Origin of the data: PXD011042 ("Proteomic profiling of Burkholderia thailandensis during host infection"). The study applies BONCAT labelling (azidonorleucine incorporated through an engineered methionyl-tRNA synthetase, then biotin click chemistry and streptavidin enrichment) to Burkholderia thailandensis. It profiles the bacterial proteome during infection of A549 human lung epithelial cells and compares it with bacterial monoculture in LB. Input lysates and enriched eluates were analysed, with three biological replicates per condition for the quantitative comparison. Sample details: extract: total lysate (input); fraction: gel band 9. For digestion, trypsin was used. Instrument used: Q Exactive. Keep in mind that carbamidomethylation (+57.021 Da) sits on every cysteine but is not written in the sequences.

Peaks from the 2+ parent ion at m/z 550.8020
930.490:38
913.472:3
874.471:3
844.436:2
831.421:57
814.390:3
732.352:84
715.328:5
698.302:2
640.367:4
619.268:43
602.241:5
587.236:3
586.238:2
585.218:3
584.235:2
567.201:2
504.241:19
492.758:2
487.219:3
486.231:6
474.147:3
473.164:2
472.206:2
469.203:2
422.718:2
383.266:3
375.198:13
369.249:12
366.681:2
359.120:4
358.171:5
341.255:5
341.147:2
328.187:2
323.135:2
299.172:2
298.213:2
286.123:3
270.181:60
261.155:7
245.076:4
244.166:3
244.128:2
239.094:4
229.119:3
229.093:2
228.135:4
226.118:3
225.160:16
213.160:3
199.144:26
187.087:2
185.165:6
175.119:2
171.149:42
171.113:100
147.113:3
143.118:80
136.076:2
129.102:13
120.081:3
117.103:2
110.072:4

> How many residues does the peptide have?
10 amino acid residues.

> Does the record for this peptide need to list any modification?
None to report.

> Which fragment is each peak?
y1-H2O at 129.102, a2 at 143.118, y1 at 147.113, b2 at 171.113, internal-VV-CO at 171.149, internal-VI-CO at 185.165, internal-VV at 199.144, internal-VI at 213.160, internal-NN at 229.093, internal-ID at 229.119, y2-NH3 at 244.128, internal-DE at 245.076, y2 at 261.155, b3 at 270.181, internal-VVV at 298.213, internal-VID at 328.187, a4 at 341.255, y3-NH3 at 358.171, internal-DEN at 359.120, y6 2+ at 366.681, b4 at 369.249, y3 at 375.198, internal-IDEN at 472.206, internal-DENN at 473.164, y4-H2O at 486.231, y4-NH3 at 487.219, y4 at 504.241, y5-NH3 at 602.241, y5 at 619.268, y6-NH3 at 715.328, y6 at 732.352, y7-NH3 at 814.390, y7 at 831.421, y8 at 930.490

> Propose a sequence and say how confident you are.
{"AVVVIDENNK": 0.99}

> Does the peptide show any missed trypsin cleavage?
No site was missed.